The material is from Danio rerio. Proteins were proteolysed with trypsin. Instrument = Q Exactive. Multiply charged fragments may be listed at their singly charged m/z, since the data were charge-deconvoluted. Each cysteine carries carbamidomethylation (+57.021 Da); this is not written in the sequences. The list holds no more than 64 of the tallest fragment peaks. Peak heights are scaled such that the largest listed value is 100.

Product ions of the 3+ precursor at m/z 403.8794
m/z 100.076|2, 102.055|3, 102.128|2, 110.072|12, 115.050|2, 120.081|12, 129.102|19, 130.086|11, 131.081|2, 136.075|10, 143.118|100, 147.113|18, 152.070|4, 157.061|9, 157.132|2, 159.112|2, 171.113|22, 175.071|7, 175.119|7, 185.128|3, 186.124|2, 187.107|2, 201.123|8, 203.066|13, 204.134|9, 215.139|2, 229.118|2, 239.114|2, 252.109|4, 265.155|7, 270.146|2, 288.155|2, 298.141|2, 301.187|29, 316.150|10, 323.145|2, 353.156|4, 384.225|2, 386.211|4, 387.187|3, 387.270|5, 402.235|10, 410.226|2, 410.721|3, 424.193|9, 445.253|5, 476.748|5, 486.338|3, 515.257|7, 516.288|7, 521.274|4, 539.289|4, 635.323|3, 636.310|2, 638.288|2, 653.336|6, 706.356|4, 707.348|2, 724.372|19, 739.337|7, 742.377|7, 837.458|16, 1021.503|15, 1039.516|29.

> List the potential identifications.
AVSDLANHTPGK (near certain)

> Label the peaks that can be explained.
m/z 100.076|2 ?, 102.055|3 ?, 102.128|2 ?, 110.072|12 H immonium, 115.050|2 ?, 120.081|12 ?, 129.102|19 y1-18, 130.086|11 y1-17, 131.081|2 ?, 136.075|10 ?, 143.118|100 a2, 147.113|18 y1, 152.070|4 ?, 157.061|9 ?, 157.132|2 internal LA-28, 159.112|2 ?, 171.113|22 b2, 175.071|7 internal SD-28, 175.119|7 ?, 185.128|3 internal LA, 186.124|2 y2-18, 187.107|2 y2-17, 201.123|8 internal DL-28, 203.066|13 internal SD, 204.134|9 y2, 215.139|2 ?, 229.118|2 internal DL, 239.114|2 internal HT, 252.109|4 internal NH, 265.155|7 ?, 270.146|2 ?, 288.155|2 ?, 298.141|2 internal SDL-18, 301.187|29 y3, 316.150|10 internal SDL, 323.145|2 internal ANH, 353.156|4 internal NHT, 384.225|2 y4-18, 386.211|4 ?, 387.187|3 internal SDLA, 387.270|5 ?, 402.235|10 y4, 410.226|2 y8-18^2+, 410.721|3 y8-17^2+, 424.193|9 internal ANHT, 445.253|5 ?, 476.748|5 y9^2+, 486.338|3 ?, 515.257|7 ?, 516.288|7 ?, 521.274|4 ?, 539.289|4 y5, 635.323|3 y6-18, 636.310|2 y6-17, 638.288|2 ?, 653.336|6 y6, 706.356|4 y7-18, 707.348|2 y7-17, 724.372|19 y7, 739.337|7 ?, 742.377|7 ?, 837.458|16 y8, 1021.503|15 y10-18, 1039.516|29 y10.

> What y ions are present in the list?
y1, y2, y3, y4, y5, y6, y7, y8, y9 and y10.

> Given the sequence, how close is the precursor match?
The calculated m/z is 403.8789, so the error is +1.2 ppm.

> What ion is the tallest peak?
m/z 143.118: a2, the first 2 residues (AV), charge 1+, minus CO.